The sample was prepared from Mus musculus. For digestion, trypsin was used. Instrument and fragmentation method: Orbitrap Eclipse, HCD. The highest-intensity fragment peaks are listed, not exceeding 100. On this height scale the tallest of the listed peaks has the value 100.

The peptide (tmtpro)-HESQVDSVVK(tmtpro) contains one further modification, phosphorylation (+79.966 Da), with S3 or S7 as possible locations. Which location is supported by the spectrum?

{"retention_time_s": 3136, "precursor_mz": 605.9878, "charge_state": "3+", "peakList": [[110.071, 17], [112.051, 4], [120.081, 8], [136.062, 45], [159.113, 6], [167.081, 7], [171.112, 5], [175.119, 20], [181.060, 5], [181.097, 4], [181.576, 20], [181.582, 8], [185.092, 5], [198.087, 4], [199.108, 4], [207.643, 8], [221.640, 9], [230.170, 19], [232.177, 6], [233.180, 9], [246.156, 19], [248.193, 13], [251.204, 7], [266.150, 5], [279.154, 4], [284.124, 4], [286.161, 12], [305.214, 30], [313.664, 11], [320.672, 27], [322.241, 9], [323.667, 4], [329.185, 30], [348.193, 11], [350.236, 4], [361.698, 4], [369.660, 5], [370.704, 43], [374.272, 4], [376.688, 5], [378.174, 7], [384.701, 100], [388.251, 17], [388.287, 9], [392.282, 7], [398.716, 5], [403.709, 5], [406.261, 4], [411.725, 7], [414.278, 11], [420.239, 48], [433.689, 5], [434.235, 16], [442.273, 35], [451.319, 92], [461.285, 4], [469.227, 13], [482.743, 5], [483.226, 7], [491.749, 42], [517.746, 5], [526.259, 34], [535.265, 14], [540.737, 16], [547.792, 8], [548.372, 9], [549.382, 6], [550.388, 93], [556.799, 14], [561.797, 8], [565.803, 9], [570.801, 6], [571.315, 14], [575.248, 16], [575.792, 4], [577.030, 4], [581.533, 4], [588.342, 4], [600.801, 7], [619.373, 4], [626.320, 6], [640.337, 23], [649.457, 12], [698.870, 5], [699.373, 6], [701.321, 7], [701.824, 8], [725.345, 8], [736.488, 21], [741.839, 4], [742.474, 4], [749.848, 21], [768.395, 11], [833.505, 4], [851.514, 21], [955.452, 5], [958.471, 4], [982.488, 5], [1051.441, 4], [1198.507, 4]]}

Modification at S3 explains b6^2 at 540.737, y4 at 736.488 and y5 at 851.514; modification at S7 does not. The position is S3, as in (tmtpro)-HES(ph)QVDSVVK(tmtpro).

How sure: secure, 99%
Ion assignments: 110.071 is imm(H), 221.640 is b1^2, 286.161 is b2^2, 305.214 is whole tag, 320.672 is b3-H3PO4^2, 369.660 is b3^2, 384.701 is b4-H3PO4^2, 414.278 is a1, 433.689 is b4^2, 434.235 is b5-H3PO4^2, 442.273 is b1, 451.319 is y1, 483.226 is b5^2, 491.749 is b6-H3PO4^2, 535.265 is b7-H3PO4^2, 540.737 is b6^2, 550.388 is y2, 571.315 is b2, 575.248 is b7-H2O^2, 640.337 is b3-H3PO4, 649.457 is y3, 736.488 is y4, 768.395 is b4-H3PO4, 833.505 is y5-H2O, 851.514 is y5, 982.488 is b6-H3PO4